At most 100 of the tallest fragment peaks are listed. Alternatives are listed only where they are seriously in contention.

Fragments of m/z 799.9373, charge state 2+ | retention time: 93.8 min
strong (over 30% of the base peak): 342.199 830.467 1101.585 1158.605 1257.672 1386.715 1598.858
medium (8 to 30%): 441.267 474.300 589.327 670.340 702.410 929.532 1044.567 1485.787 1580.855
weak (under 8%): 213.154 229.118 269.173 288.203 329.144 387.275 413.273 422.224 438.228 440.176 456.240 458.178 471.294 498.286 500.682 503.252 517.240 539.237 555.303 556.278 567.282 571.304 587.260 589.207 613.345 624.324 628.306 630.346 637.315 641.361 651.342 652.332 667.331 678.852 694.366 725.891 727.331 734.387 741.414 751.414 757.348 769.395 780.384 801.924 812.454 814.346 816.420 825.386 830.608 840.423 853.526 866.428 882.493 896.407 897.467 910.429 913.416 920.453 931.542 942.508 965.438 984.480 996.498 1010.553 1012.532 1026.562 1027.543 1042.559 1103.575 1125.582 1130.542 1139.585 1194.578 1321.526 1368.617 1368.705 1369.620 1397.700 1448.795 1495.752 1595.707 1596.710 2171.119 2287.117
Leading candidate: LVEVGGDVQLDSVRI (prob. 0.99)
Elemental formula: C69H119N19O24 | Calculated mass: 1597.8675 Da | Protein: Galectin-7 (LGALS7, P47929) | Taxon: Homo sapiens | Measured neutral mass: 1597.860 Da | Order not shown by the fragments: none
Peak identities: 229.12 [int. VE], 288.20 [y2], 329.14 [int. VGGD], 342.20 [b3], 387.28 [y3], 413.27 [a4], 441.27 [b4], 456.24 [int. DVQL], 474.30 [y4], 498.29 [b5], 555.30 [b6], 571.30 [y11-NH3 2+], 589.33 [y5], 652.33 [b7-H2O], 670.34 [b7], 702.41 [y6], 725.89 [b14-NH3 2+], 734.39 [b14 2+], 741.41 [a8], 769.40 [b8], 812.45 [y7-H2O], 830.47 [y7], 897.47 [b9], 929.53 [y8], 1010.55 [b10], 1026.56 [y9-H2O], 1027.54 [y9-NH3], 1044.57 [y9], 1101.59 [y10], 1125.58 [b11], 1158.61 [y11], 1194.58 [b12-H2O], 1257.67 [y12], 1368.71 [y13-H2O], 1386.72 [y13], 1485.79 [y14], 1598.86 [parent]

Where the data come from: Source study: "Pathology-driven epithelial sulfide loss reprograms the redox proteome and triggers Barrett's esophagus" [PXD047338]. Sample from Homo sapiens. The protease here was trypsin. The mass spectrometer was timsTOF Pro 2.